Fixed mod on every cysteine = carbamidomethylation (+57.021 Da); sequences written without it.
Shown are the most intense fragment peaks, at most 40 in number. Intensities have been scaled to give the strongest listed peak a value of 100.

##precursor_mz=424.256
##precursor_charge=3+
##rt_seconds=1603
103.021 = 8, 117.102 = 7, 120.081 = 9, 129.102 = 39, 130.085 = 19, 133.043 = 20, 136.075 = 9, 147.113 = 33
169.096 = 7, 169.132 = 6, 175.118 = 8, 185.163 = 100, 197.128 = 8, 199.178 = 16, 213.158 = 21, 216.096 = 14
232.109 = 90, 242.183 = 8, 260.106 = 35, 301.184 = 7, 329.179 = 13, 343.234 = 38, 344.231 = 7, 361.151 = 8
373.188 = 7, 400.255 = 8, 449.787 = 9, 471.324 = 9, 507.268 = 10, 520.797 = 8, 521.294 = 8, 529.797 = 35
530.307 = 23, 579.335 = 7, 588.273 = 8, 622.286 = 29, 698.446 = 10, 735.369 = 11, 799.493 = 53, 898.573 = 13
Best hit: LVCVTNLKPVK (99%)
Formula: C57H103N15O15S | Explained intensity: 80% | Cleavages seen: 8 of 10 | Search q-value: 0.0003 | Neutral mass: 1269.746 Da
Peak labels: 185.16 [a2] | 232.11 [VC-CO internal] | 799.49 [y7] | 129.10 [y1-H2O] | 343.23 [y3] | 260.11 [VC internal] | 529.80 [y9²⁺] | 147.11 [y1] | 213.16 [b2] | 133.04 [imm. C(cam)] | 130.09 [y1-NH3] | 216.10 [TN internal] | 898.57 [y8] | 329.18 [TNL internal] | 698.45 [y6] | 449.79 [y8²⁺] | 471.32 [y4] | 361.15 [CVT internal] | 521.29 [y9-NH3²⁺] | 400.26 [y7²⁺] | 520.80 [y9-H2O²⁺] | 197.13 [PV internal] | 242.18 [LK internal] | 579.34 [y10²⁺] | 373.19 [b3] | 169.13 [PV-CO internal]

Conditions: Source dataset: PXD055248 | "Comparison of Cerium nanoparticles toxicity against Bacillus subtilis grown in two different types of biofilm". The sample was taken from Bacillus subtilis. Experimental condition: strain: NCIB3610. Peptides were produced with trypsin as the protease. Measured on Q Exactive.